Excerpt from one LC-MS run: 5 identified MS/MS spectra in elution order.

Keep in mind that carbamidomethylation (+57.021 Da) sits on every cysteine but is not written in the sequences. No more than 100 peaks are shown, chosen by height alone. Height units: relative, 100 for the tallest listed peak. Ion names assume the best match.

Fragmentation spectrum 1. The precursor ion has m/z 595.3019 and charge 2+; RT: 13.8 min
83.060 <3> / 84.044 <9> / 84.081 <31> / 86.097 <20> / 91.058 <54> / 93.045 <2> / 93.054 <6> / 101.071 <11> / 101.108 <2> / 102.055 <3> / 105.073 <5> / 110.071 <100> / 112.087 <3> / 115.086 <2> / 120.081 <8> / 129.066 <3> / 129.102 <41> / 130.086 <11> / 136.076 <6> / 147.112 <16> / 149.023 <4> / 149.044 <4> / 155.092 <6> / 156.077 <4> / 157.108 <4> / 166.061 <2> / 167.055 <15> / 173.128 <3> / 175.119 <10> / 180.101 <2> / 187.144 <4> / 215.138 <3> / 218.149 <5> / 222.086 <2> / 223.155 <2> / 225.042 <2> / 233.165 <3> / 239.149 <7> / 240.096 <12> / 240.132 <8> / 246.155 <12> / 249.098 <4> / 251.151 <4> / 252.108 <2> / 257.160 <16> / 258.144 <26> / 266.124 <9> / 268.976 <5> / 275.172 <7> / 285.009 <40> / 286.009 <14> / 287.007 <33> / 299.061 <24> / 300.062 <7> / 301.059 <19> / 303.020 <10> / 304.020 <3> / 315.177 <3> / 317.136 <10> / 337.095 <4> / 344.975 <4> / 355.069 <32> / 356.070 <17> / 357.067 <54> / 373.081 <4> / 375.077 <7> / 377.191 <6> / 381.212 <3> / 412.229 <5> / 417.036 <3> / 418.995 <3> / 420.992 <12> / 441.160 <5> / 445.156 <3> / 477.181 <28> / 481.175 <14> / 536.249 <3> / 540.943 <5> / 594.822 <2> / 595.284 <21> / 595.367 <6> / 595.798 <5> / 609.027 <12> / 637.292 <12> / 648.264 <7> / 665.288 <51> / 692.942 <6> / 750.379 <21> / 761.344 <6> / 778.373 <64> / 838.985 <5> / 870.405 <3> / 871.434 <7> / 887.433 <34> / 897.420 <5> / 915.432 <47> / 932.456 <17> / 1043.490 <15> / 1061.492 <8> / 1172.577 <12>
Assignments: 147.112 y1, 275.172 y2, 412.229 y3, 536.249 b4, 665.288 b5, 778.373 b6, 915.432 b7, 1043.490 b8, 129.102 y1-H2O, 130.086 y1-NH3, 257.160 y2-H2O, 258.144 y2-NH3, 648.264 b5-NH3, 761.344 b6-NH3, 897.420 b7-H2O, 637.292 a5, 750.379 a6, 887.433 a7, 84.044 imm E-H2O, 84.081 imm K-NH3, 86.097 imm L/I, 101.071 imm Q, 101.108 imm K, 102.055 imm E, 110.071 imm H, 112.087 imm R-NH3, 136.076 imm Y
Proposed sequence: RYESELHQK
Probability: 0.99

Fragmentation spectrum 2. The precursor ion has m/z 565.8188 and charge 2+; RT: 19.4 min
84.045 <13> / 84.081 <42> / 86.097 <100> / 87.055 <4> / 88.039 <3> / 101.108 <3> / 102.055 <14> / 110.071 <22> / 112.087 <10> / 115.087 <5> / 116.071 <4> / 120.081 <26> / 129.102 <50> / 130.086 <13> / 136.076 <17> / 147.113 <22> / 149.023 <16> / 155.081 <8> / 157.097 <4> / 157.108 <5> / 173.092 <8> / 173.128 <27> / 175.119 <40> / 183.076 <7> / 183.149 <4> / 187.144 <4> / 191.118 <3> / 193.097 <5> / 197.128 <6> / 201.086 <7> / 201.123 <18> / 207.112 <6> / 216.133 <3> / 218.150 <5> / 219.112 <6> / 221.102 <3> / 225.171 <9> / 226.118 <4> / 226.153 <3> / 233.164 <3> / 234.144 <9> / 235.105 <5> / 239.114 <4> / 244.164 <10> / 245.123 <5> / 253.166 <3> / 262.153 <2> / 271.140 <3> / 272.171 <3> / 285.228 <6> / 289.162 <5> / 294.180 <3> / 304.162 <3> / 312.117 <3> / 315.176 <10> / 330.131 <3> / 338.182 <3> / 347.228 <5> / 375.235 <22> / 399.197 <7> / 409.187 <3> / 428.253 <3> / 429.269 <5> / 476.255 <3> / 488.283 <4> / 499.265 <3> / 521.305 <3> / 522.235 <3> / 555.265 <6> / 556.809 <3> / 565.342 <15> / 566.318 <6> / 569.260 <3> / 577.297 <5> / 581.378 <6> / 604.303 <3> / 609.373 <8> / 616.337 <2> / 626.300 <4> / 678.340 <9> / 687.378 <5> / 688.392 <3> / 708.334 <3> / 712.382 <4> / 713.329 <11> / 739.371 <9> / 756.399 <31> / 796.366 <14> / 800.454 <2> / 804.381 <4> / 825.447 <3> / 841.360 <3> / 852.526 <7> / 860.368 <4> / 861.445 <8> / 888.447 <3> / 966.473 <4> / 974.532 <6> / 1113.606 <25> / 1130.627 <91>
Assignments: 175.119 y1, 262.153 y2, 375.235 y3, 861.445 y8, 974.532 y9, 756.399 b7, 157.108 y1-H2O, 245.123 y2-NH3, 253.166 b2-NH3, 739.371 b7-NH3, 556.809 precursor-H2O++, 1130.627 precursor, 271.140 internal AQA, 84.045 imm Q-NH3, 86.097 imm L/I, 88.039 imm D, 112.087 imm R-NH3
Proposed sequence: RIAQATDISR
Probability: 0.99
Probably mixed in: VGIM[Oxidation]SAHENR, charge 2, m/z 565.27; its peaks: 157.097 b2, 289.162 y2, 555.265 y4, 626.300 y5, 713.329 y6, 860.368 y7

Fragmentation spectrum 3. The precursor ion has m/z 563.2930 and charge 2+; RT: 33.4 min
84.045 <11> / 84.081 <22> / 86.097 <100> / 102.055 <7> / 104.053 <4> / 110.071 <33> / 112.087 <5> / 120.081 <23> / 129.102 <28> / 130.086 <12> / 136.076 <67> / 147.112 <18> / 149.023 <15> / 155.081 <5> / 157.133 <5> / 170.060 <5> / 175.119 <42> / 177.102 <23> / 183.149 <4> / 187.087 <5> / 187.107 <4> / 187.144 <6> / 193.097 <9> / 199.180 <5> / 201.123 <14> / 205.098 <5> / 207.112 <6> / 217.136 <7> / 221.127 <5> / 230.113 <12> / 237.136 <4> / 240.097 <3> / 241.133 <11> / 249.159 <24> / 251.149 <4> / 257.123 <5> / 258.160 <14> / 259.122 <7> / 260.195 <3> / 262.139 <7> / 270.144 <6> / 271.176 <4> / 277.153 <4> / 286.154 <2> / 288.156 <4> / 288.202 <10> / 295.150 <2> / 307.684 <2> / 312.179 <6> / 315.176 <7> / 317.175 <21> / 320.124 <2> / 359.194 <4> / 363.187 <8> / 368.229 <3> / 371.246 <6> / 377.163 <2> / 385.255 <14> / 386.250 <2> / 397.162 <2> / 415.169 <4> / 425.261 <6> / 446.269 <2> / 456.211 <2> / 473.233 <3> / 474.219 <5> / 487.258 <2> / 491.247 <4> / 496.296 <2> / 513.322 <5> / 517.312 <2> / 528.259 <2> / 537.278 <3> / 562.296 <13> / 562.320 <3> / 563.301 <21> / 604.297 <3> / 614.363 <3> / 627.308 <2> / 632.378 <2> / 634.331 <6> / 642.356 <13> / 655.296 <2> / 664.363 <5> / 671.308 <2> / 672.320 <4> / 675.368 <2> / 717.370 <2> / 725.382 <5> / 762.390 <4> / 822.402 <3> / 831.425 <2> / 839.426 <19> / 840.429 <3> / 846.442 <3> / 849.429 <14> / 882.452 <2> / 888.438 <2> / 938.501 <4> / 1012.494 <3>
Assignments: 147.112 y1, 262.139 y2, 363.187 y3, 491.247 y4, 675.368 y6, 762.390 y7, 849.429 y8, 1012.494 y9, 277.153 b2, 129.102 y1-H2O, 130.086 y1-NH3, 473.233 y4-H2O, 474.219 y4-NH3, 831.425 y8-H2O, 846.442 b8-H2O, 249.159 a2, 270.144 internal SSL-H2O, 288.156 internal SSL, 359.194 internal SSLA, 84.045 imm Q-NH3, 84.081 imm K-NH3, 86.097 imm L/I, 136.076 imm Y
Proposed sequence: IYSSLAQTDK
Probability: 0.99

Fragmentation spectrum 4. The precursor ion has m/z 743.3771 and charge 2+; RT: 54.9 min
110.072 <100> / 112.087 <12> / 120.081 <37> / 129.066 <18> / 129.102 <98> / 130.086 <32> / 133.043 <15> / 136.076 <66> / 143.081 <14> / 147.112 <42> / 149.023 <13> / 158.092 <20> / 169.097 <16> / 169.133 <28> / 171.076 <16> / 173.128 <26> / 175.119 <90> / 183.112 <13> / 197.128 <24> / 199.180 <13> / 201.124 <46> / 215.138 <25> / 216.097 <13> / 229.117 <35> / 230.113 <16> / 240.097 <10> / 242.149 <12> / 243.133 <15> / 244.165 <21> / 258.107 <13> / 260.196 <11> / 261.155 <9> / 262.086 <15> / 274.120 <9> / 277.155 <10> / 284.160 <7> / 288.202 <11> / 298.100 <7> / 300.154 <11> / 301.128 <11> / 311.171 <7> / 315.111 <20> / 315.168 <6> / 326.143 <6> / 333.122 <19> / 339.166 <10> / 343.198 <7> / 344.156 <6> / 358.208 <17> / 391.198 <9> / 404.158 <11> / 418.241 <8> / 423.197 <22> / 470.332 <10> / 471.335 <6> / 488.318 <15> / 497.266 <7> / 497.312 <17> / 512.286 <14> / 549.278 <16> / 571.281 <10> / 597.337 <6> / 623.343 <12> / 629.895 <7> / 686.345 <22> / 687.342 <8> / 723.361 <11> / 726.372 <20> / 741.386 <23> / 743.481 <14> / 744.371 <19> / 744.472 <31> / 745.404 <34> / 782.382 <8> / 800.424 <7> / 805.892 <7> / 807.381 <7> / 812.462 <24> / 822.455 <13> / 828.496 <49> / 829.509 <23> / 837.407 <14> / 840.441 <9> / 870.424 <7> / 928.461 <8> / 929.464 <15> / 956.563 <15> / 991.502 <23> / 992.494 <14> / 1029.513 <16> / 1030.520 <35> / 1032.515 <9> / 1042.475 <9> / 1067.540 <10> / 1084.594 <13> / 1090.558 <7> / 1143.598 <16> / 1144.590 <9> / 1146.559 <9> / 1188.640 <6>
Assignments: 175.119 y1, 418.241 y4, 549.278 y5, 686.345 y6, 928.461 y8, 1029.513 y9, 216.097 b2, 344.156 b3, 800.424 b7, 158.092 y1-NH3, 326.143 b3-H2O, 110.072 imm H, 112.087 imm R-NH3, 687.342 y6 isotope
Proposed sequence: NTQLTELHMAATR
Probability: 0.99

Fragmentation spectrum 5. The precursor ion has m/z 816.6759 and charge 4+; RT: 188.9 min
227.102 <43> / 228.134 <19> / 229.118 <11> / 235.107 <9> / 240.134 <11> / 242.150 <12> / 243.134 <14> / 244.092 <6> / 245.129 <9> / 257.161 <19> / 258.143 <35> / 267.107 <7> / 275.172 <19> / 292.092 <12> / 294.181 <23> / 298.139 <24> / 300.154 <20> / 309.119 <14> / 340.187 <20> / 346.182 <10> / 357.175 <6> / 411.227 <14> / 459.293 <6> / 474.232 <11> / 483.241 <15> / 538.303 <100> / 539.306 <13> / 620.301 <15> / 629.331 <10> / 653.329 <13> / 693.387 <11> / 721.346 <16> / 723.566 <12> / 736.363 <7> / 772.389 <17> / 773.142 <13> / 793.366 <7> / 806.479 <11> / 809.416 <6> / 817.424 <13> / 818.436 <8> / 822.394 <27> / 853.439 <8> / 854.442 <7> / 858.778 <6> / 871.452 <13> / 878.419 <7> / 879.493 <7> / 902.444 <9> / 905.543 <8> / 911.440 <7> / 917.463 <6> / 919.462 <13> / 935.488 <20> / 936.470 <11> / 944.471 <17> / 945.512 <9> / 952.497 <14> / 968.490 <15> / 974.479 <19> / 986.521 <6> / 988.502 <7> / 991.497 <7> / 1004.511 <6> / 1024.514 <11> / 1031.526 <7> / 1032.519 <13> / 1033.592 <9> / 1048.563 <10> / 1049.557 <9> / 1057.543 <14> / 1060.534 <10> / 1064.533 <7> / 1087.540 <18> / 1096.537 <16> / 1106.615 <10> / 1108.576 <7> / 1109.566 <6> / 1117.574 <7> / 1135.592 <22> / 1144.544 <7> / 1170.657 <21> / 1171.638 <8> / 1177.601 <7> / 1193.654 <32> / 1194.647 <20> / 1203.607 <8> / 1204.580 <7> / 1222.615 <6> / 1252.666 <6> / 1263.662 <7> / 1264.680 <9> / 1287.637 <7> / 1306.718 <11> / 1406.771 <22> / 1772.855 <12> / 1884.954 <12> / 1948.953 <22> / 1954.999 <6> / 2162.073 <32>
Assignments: 275.172 y2, 459.293 y4, 693.387 y6, 806.479 y7, 905.543 y8, 1033.592 y9, 1170.657 y10, 1032.519 y26+++, 298.139 b3, 411.227 b4, 257.161 y2-H2O, 258.143 y2-NH3, 945.512 y16-H2O++, 1135.592 b10-NH3
Proposed sequence: APELLFRPDLM[Oxidation]GQEYFGIHQVLAYAIQK
Probability: 0.90

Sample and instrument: In terms of species, the sample is from Schistosoma mansoni. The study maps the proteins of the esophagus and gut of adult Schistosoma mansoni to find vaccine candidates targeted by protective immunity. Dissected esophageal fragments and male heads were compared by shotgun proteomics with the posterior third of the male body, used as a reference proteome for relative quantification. Sample details: material: male head; time: adult, 45 days after mouse infection; sex: male. Proteolysis was carried out with trypsin.